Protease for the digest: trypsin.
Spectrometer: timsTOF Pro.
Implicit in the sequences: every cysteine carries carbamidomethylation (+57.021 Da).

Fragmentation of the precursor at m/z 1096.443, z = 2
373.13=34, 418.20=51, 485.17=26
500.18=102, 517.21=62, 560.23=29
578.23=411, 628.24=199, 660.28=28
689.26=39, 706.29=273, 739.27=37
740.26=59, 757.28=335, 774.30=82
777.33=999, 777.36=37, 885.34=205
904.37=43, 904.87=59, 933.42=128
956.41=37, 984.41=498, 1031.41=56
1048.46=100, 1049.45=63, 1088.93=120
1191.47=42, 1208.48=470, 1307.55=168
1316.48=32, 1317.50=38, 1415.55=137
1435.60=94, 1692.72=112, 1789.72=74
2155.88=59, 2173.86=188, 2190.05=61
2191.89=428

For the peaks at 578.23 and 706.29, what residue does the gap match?
The gap is 128.06, which matches glutamine (Q), residue mass 128.06.

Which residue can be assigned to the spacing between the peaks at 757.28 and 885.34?
A gap of 128.06 fits glutamine (Q), residue mass 128.06.

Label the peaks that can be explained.
y3	418.20
y4	578.23
y5	706.29
y6	777.33
y8	933.42
y10	1208.48
y11	1307.55
y12	1435.60
y14	1692.72
y15++	904.37
b4	500.18
b5	628.24
b6	757.28
b7	885.34
b8	984.41
b11	1316.48
b12	1415.55
y4-H2O	560.23
y5-NH3	689.26
y9-NH3	1031.41
y15-H2O	1789.72
b6-H2O	739.27
b6-NH3	740.26
a8	956.41
int DQE	373.13
int CIDQ	517.21
y15++ 13C	904.87

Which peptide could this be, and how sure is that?
(pyro)-QCIDQEQVCDGVAQCQDR
Confidence: 0.99
Runners-up: none close

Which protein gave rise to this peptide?
Prolow-density lipoprotein receptor-related protein 1 isoform X1 (LOC106580049, A0A1S3NKZ3, Salmo salar), residues 78 to 95; the same sequence is also encoded elsewhere (other genes: 1).